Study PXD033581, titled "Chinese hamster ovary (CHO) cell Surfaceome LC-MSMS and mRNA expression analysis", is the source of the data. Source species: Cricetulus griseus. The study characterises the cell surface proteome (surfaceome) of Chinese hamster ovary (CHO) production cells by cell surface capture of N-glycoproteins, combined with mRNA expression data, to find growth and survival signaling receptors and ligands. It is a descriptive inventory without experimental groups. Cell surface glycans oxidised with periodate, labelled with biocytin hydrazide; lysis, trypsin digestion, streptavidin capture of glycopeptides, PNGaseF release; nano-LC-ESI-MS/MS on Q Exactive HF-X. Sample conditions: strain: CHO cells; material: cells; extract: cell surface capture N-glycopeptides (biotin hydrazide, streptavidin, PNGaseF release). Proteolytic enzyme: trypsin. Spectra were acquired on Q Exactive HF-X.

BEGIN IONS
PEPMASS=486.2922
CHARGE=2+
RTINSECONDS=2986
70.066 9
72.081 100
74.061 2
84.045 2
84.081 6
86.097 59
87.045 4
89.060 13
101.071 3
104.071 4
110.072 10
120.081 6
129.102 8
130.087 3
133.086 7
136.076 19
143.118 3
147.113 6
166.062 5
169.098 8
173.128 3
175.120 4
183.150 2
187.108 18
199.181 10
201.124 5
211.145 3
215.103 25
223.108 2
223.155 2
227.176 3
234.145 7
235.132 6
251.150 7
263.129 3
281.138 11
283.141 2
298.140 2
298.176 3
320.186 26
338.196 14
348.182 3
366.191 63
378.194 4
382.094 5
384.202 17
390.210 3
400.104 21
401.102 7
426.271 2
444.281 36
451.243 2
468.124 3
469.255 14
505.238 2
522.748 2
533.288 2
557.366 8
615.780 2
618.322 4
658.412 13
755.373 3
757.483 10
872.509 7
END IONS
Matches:
1. VN[Deamidated]VTLPLSK (confidence 99%)
Modified residues: deamidation on N2; Elemental formula: C44H78N10O14; Measured neutral mass: 970.570 Da; Order taken from the database: P6-L7
Peak labels:
y1 147.113
y2 234.145
y4 444.281
y5 557.366
y6 658.412
y7 757.483
y8 872.509
b2 215.103
y1-H2O 129.102
y1-NH3 130.087
y4-H2O 426.271
a2 187.108
int VT-CO 173.128
int LP-CO 183.150
int VT 201.124
int LP 211.145
int PLS 298.176
imm P 70.066
imm V 72.081
imm T 74.061
imm K-NH3 84.081
imm L/I 86.097